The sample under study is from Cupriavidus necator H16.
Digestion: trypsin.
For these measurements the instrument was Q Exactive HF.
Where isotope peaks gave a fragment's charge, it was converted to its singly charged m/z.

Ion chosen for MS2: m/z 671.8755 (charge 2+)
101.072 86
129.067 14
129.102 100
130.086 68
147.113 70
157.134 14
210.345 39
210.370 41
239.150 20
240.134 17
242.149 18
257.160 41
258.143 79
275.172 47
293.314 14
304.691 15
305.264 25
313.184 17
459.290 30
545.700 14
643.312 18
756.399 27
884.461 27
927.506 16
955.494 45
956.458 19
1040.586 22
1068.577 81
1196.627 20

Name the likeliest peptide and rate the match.
TRQEQIQALQK
Conf.: near certain, 99%

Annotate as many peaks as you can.
| m/z | ion |
|---|---|
| 147.11 | y_1 |
| 275.17 | y_2 |
| 459.29 | y_4 |
| 643.31 | b_5 |
| 756.40 | b_6 |
| 884.46 | b_7 |
| 955.49 | b_8 |
| 1068.58 | b_9 |
| 1196.63 | b_10 |
| 129.10 | y_1-H2O |
| 130.09 | y_1-NH3 |
| 257.16 | y_2-H2O |
| 258.14 | y_2-NH3 |
| 1040.59 | a_9 |
| 242.15 | internal QI |
| 313.18 | internal IQA |
| 101.07 | Imm-Q |

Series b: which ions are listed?
b5, b6, b7, b8, b9 and b10.